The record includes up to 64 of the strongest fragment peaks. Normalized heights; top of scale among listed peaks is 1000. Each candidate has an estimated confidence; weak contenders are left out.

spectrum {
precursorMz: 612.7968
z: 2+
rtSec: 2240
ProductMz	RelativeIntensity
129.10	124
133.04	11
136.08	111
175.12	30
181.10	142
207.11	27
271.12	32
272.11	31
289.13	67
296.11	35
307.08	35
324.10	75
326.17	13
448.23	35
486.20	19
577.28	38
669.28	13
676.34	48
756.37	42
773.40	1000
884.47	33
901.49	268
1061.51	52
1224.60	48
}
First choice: YC(cam)KPVEC(cam)IR
Estimated confidence: very strong, 99%
Modifications: carbamidomethylation on C2 and carbamidomethylation on C7; Calculated monoisotopic mass: 1223.5791 Da; Mass error: -0.0 ppm; Bonds covered: 7 of 8; From protein: Amine oxidase domain-containing protein (g.28406, A0A1B6GBZ3); Neutral mass: 1223.579 Da; Order not fixed by the main ion series: C7-I8
Peak identities: 133.04 -> imm(C(cam)); 136.08 -> imm(Y); 175.12 -> y1; 289.13 -> int(C(cam)K); 296.11 -> a2; 324.10 -> b2; 326.17 -> int(PVE); 448.23 -> y3; 486.20 -> int(PVEC(cam)); 577.28 -> y4; 676.34 -> y5; 756.37 -> y6-NH3; 773.40 -> y6; 884.47 -> y7-NH3; 901.49 -> y7; 1061.51 -> y8

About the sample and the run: The sample: organism: Cuerna striata; material: spermatostyles (pooled from several males); extract: SDS-PAGE gel slice, in-gel tryptic digest; fraction: gel slice 2. Cleaved with trypsin. Instrument = Orbitrap Fusion Lumos.